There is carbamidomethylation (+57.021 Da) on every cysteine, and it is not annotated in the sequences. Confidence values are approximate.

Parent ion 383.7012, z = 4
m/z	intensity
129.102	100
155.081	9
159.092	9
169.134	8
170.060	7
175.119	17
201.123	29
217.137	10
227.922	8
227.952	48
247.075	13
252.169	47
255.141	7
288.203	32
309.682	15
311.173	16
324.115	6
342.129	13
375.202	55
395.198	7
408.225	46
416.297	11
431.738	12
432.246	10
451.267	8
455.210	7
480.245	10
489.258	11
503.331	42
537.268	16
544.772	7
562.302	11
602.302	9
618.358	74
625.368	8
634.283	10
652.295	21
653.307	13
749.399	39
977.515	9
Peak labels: y1 +R (175.119), y2 +L (288.203), y3 +K (416.297), y4 +S (503.331), y4²⁺ (252.169), y5 +D (618.358), y5²⁺ (309.682), y6 +M (749.399), y6²⁺ (375.202), y8 +DL (977.515), y8²⁺ (489.258), y10²⁺ +PE (602.302), y9-H2O²⁺ (544.772), b3-H2O (311.173), b4-H2O (408.225), b5-H2O (537.268), b6-H2O (652.295), int. MD (247.075), int. PED (342.129)
Rank 1: EAKPEDLMDSKLR [confident]
Modified residues: none
Formula: C64H110N18O23S
Calculated mass: 1530.7712 Da
Intensity explained: 59%
Order not shown by the fragments: E1-K3, P4-E5, D6-L7

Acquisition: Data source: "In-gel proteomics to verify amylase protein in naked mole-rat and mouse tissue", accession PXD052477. The study's record names Mus musculus and Heterocephalus glaber. The sample: extract: in-gel tryptic digest. Enzyme: trypsin. Acquisition details: instrument Orbitrap Exploris 480, fragmentation HCD.